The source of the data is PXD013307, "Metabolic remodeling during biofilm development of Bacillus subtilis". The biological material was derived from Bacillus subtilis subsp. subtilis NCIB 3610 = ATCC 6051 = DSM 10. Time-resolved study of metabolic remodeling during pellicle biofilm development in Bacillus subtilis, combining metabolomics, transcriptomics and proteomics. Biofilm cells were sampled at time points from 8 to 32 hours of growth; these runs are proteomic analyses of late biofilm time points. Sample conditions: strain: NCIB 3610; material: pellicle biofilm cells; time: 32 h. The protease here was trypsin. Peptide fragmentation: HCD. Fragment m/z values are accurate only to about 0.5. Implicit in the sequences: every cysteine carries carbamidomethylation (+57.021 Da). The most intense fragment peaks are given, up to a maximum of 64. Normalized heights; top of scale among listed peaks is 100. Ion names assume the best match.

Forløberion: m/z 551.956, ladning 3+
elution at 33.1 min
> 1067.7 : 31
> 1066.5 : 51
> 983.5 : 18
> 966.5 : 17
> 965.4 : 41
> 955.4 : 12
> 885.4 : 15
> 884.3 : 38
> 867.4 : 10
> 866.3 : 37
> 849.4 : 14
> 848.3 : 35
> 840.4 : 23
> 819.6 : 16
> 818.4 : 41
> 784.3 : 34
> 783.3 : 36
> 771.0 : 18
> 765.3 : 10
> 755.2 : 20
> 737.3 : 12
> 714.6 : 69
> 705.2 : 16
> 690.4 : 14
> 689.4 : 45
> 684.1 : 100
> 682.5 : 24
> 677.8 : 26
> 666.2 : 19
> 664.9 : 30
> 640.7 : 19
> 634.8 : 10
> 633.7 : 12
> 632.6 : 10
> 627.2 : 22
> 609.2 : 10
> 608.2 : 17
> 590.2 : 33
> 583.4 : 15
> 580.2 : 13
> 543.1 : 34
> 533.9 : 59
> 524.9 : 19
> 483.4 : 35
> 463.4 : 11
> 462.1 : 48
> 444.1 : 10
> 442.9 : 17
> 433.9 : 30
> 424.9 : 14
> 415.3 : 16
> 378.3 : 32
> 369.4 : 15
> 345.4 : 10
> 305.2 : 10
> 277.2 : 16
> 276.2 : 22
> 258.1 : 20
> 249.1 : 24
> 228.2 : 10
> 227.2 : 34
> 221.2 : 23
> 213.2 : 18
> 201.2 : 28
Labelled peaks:
305.2	y3+ +GTK
433.9	y4+ +E
848.3	y8+
424.9	y8++
608.2	y11++ +DDH
664.9	y12++ +I
714.6	y13++ +V
771.0	y14++ +L
227.2	b2+ +IL
849.4	y8+ isotope
Candidate: ILVIDDHPAVM[Oxidation]EGTK, probable, 95%
PTMs: oxidation on M11
Chemical formula: C72H120N18O24S
Cleavages seen: 7 of 14
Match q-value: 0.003
Taxon: Bacillus subtilis
Stretches of unproven order: D5-H7, P8-M11, G13-K15